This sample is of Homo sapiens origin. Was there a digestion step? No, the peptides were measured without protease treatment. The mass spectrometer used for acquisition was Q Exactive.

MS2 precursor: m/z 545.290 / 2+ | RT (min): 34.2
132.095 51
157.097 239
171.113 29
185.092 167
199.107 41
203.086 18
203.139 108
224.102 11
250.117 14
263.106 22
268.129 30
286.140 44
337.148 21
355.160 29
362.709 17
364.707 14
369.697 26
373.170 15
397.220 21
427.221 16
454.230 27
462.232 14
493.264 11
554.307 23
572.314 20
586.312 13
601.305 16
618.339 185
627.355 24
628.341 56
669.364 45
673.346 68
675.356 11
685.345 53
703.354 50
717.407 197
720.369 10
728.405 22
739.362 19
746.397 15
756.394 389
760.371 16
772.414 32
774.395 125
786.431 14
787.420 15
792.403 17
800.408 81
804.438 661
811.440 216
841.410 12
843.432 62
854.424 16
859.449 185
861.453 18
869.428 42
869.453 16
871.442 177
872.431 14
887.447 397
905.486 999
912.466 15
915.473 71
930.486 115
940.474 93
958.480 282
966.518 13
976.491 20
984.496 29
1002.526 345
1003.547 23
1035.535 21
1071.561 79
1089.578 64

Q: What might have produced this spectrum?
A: SPTSVRQMAL
Estimated confidence: almost certain, 99%

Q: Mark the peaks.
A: 203.139: y2; 618.339: y5; 717.407: y6; 804.438: y7; 905.486: y8; 185.092: b2; 286.140: b3; 373.170: b4; 628.341: b6; 756.394: b7; 887.447: b8; 958.480: b9; 786.431: y7-H2O; 787.420: y7-NH3; 493.264: y9-NH3^2; 268.129: b3-H2O; 355.160: b4-H2O; 454.230: b5-H2O; 369.697: b7-H2O^2; 869.428: b8-H2O; 940.474: b9-H2O; 157.097: a2; 728.405: a7; 859.449: a8; 930.486: a9; 1089.578: precursor; 171.113: int(PT-CO); 199.107: int(PT); 203.086: int(MA); 669.364: int(PTSVRQ)